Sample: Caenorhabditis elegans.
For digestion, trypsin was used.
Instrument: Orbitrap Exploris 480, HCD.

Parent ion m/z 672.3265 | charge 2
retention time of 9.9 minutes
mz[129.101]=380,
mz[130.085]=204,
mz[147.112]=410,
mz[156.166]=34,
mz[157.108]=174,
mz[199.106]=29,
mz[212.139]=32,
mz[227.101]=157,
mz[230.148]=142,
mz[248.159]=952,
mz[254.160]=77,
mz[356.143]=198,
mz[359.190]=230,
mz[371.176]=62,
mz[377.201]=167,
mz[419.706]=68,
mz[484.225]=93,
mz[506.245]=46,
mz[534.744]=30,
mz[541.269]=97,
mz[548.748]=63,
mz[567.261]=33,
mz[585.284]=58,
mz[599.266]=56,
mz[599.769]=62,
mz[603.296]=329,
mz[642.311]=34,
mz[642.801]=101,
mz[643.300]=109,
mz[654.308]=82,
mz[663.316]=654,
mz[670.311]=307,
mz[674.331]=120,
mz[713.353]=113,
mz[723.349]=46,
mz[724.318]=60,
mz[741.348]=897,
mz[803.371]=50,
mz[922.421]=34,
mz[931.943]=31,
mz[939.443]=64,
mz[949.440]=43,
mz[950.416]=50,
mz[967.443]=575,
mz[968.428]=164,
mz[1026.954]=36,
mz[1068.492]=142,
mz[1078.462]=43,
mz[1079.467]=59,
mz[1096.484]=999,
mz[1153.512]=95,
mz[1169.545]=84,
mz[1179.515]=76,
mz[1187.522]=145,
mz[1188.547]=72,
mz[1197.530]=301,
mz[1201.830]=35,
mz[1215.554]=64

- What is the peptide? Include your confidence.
  1) RPASEEAPEETK (very high, 99%)

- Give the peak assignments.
  147.112 is y1+, 248.159 is y2+, 377.201 is y3+, 506.245 is y4+, 603.296 is y5+, 674.331 is y6+, 803.371 is y7+, 254.160 is b2+, 541.269 is b5+, 670.311 is b6+, 741.348 is b7+, 371.176 is b7++, 419.706 is b8++, 967.443 is b9+, 484.225 is b9++, 1096.484 is b10+, 548.748 is b10++, 1197.530 is b11+, 599.266 is b11++, 129.101 is y1-H2O+, 130.085 is y1-NH3+, 230.148 is y2-H2O+, 359.190 is y3-H2O+, 585.284 is y5-H2O+, 724.318 is b7-NH3+, 949.440 is b9-H2O+, 950.416 is b9-NH3+, 1079.467 is b10-NH3+, 1179.515 is b11-H2O+, 713.353 is a7+, 939.443 is a9+, 1068.492 is a10+, 663.316 is p-H2O++, 199.106 is internal PE-CO, 227.101 is internal PE, 356.143 is internal PEE, 599.769 is b11++ isotope